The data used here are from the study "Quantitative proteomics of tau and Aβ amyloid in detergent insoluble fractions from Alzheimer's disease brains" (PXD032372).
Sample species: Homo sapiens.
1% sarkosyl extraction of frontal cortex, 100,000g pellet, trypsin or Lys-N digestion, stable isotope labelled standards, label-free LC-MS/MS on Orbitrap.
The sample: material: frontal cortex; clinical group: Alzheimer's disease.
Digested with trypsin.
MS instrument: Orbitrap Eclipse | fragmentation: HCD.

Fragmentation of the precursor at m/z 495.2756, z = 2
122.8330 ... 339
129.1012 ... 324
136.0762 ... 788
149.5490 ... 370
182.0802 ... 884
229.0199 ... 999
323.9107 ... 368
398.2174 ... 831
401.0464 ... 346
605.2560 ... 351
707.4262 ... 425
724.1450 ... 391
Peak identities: 136.08 imm Y, 182.08 y1, 398.22 b3, 707.43 b6
Peptide: IHFPLVTY
Certainty: moderate, 65%
Precursor neutral mass: 988.537 Da